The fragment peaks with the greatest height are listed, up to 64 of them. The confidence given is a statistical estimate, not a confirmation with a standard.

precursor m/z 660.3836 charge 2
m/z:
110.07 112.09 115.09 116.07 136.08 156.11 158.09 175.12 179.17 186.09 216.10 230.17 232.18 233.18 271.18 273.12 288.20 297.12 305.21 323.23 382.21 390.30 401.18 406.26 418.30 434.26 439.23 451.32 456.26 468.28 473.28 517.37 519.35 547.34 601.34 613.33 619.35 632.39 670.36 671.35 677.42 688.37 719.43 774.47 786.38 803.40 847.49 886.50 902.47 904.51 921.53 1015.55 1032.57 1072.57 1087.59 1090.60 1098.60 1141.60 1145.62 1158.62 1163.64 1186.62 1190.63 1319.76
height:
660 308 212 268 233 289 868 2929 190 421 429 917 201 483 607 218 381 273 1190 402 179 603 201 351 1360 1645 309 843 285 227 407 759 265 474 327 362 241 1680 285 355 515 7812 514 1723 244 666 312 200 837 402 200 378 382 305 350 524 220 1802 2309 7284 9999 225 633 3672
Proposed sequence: [+304.2071]-LVN[+0.9840]SQGQLR (0.99)
Mods: a TMTpro tag on the N-terminus and deamidation on N3; Elemental formula: C50[13C]7H99N15[15N]2O18; Mass error: -0.2 ppm; Intensity explained: 43%; Bonds covered: 8 of 8; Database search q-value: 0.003; Source protein: Haloacid dehalogenase-like hydrolase domain-containing 5 (HDHD5, Q9BXW7); Position in protein: 74-82; Taxon: Homo sapiens; Observed mass: 1318.753 Da; Stretches of unproven order: none
Assigned peaks:
imm(R-NH3)	112.09
y1-NH3	158.09
y1	175.12
y2-NH3	271.18
int SQG	273.12
y2	288.20
whole tag	305.21
a1	390.30
int SQGQ	401.18
b1	418.30
y4-NH3	456.26
y4	473.28
b2	517.37
y5	601.34
b3	632.39
y6-H2O	670.36
y6-NH3	671.35
y6	688.37
b4	719.43
y7-NH3	786.38
y7	803.40
b5	847.49
b6-H2O	886.50
y8	902.47
b6	904.51
b7	1032.57
p	1319.76

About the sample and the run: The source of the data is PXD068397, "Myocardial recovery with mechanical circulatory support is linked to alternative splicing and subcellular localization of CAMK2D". Sample: Homo sapiens. Digestion protease: trypsin. MS/MS acquired on Q Exactive HF-X. Where isotope peaks gave a fragment's charge, it was converted to its singly charged m/z.